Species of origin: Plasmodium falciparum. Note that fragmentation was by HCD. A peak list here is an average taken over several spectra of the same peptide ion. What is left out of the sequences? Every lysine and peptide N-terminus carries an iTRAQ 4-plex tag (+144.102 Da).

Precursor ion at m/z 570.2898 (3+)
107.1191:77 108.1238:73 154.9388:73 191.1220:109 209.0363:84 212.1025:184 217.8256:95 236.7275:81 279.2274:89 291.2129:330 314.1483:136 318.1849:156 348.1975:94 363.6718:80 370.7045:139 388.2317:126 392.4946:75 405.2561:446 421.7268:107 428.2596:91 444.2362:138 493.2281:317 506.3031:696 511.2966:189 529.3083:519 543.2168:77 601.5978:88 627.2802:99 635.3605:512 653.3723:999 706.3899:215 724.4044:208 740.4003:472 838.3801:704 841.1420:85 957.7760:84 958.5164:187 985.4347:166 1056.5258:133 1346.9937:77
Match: T(+79.97)LSTPNFAFTNK (tentative); TLS(+79.97)TPNFAFTNK (tentative); TLST(+79.97)PNFAFTNK (speculative)
Peaks accounted for, taking the likeliest candidate: 291.2129 y1 | 405.2561 y2 | 506.3031 y3 | 653.3723 y4 | 724.4044 y5 | 627.2802 b4 | 838.3801 b6 | 985.4347 b7 | 388.2317 y2-NH3 | 635.3605 y4-H2O | 318.1849 y4-H2O^2+ | 706.3899 y5-H2O | 428.2596 b3-H3PO4 | 529.3083 b4-H3PO4 | 740.4003 b6-H3PO4 | 958.5164 b8-H3PO4 | 212.1025 internal PN